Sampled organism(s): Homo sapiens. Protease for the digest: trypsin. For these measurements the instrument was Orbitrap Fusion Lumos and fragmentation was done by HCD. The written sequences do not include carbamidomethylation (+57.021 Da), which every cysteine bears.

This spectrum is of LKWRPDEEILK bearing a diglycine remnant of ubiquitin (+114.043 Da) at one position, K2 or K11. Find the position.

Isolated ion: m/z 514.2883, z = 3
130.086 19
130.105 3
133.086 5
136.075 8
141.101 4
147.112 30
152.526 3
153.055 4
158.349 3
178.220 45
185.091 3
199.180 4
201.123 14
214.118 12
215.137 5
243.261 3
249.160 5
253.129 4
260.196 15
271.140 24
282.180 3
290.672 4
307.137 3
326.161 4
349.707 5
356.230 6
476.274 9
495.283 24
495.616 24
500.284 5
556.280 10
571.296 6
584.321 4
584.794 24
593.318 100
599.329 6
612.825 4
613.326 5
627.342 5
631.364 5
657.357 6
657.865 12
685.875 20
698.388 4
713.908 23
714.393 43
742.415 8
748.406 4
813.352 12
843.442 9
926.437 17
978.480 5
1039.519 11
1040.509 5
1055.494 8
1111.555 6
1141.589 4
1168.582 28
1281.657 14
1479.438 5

ion(s): y1 at 147.112, y9²⁺ at 593.318 and b8 at 1168.582 | fits: K2 | does not fit: K11. The modification lies on K2, hence LK[+114.0429]WRPDEEILK.

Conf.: firm
Annotated peaks:
130.086,y1-NH3
147.112,y1
260.196,y2
349.707,b4²⁺
356.230,b2
500.284,y8²⁺
584.321,y9-H2O²⁺
584.794,b8²⁺
593.318,y9²⁺
631.364,y5
714.393,y10²⁺
843.442,y7
1039.519,b7
1168.582,b8
1281.657,b9